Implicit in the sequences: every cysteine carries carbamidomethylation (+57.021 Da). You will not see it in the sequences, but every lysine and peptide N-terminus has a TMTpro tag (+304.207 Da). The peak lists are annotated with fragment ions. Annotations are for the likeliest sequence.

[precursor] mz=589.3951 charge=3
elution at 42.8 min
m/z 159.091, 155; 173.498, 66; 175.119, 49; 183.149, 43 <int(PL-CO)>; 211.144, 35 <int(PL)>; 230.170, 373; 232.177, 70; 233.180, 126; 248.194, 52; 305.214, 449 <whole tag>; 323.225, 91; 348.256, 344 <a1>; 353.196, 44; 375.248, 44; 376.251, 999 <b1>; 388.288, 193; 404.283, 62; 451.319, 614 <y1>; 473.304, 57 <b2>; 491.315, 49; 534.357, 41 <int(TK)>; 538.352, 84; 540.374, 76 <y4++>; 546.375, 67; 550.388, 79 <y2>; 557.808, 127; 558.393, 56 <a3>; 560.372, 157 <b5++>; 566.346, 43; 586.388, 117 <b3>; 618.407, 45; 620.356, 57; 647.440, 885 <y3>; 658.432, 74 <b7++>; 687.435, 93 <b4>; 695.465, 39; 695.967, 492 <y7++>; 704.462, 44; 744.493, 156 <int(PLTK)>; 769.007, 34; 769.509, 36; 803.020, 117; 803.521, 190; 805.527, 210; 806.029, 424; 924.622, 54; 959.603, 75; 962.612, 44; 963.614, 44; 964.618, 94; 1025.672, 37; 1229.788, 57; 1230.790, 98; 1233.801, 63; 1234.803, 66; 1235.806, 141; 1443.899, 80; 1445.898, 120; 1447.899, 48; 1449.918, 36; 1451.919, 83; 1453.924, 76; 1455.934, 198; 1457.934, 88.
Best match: APLTKPVK
Chance of being right: 0.99
Lower-ranked matches: none
Chemical formula: C64[13C]21H147N13[15N]6O19
Calculated mass: 1765.1647 Da
Precursor error: -0.7 ppm
Share of listed intensity explained: 52%
Cleavages seen: 7 of 7
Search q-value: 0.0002
Source protein: Cell cycle exit and neuronal differentiation protein 1 (Cend1, Q5FVI4)
Residues: 34-41
Organism: Rattus norvegicus
Observed mass: 1765.163 Da

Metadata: The sample was prepared from Rattus norvegicus. Sample conditions: material: whole brain. Protease: trypsin. Precursors were fragmented using HCD; instrument: Orbitrap Fusion.